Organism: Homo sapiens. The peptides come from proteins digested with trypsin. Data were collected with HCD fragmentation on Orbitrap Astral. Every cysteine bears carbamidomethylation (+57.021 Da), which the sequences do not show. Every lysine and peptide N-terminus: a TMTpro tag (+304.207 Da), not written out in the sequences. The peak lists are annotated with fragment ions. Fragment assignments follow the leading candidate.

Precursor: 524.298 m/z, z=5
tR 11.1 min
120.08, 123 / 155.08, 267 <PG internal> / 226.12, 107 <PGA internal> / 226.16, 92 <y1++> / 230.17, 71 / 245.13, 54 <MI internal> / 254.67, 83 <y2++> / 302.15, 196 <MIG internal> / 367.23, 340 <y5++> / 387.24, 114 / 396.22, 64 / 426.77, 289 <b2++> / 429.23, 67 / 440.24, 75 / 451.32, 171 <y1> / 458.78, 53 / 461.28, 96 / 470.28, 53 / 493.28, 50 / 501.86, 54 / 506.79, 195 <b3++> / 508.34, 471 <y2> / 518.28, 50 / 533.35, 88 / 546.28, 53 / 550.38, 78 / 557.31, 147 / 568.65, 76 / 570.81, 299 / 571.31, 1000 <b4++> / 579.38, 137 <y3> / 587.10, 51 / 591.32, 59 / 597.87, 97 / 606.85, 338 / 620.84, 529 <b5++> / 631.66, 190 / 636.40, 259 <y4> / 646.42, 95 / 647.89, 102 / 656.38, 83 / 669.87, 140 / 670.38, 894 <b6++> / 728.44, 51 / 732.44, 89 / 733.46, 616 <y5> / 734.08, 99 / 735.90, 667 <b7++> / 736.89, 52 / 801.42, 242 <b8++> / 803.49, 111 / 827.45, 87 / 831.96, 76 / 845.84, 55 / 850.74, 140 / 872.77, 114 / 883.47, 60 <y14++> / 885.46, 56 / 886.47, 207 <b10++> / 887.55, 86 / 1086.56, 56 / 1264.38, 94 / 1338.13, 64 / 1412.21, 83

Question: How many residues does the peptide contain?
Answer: Length: 16 residues.

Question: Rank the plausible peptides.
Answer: {"KDCEVVMMIGLPGAGK": "firm, 99%"}

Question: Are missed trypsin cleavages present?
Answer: 1 (after K1).

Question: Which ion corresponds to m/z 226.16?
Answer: Identity of m/z 226.16: y1++ - the last residue (K), charge 2+.